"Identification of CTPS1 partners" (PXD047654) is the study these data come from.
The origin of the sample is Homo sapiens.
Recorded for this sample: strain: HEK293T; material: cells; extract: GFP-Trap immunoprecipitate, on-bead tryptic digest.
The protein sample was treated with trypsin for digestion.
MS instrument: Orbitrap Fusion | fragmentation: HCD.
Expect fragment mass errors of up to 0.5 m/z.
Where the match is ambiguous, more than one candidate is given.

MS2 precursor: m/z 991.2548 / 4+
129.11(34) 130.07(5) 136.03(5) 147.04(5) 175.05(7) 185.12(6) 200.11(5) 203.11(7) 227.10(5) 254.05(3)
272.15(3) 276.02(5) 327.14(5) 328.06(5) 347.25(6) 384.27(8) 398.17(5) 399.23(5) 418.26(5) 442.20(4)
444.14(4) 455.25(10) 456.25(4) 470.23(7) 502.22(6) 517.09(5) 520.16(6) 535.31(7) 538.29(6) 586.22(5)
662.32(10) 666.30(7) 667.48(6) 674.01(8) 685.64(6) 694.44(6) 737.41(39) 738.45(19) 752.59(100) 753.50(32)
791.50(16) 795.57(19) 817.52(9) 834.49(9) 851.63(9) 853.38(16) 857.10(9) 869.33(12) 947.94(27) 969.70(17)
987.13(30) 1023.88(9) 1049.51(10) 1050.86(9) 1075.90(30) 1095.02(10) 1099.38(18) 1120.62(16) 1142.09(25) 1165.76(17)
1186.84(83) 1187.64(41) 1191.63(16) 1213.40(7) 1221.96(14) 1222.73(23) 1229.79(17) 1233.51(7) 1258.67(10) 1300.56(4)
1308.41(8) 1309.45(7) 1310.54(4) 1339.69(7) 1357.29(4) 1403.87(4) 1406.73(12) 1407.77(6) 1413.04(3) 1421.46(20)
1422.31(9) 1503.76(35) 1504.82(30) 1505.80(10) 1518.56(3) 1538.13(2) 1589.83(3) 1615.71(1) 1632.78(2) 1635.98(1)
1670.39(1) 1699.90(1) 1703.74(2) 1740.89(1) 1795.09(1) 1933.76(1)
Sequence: TTSTFKAPASKPETAAPNDANGTAKPPFLSGENPFATVK picked at isotope +1, probability 75% / TTSTFKAPASKPETAAPNDAN[Deamidated]GTAKPPFLSGENPFATVK, probability 10%
Taxon: Homo sapiens
Assigned peaks for the leading candidate:
mz,ion
129.11,y(1)-H2O
147.04,y(1)
175.05,a(2)
185.12,b(2)-H2O
203.11,b(2)
272.15,b(3)-H2O
347.25,y(3)
418.26,y(4)
520.16,b(5)-H2O
538.29,b(5)
662.32,y(6)
666.30,b(6)
674.01,b(13) 2+
737.41,b(7)
738.45,b(7) isotope
752.59,y(14) 2+
791.50,y(23) 3+
795.57,b(16) 2+
817.52,b(8)-NH3
834.49,b(8)
947.94,y(28) 3+
1023.88,y(20) 2+
1049.51,y(10)
1050.86,b(21) 2+
1075.90,y(32) 3+
1099.38,y(33) 3+
1120.62,b(11)
1142.09,y(34) 3+
1165.76,b(24) 2+
1186.84,y(23) 2+
1221.96,y(24) 2+
1229.79,b(25) 2+
1308.41,y(26) 2+
1406.73,y(13)
1407.77,y(13) isotope
1421.46,y(28) 2+
1503.76,y(14)
1504.82,y(14) isotope
1589.83,b(16)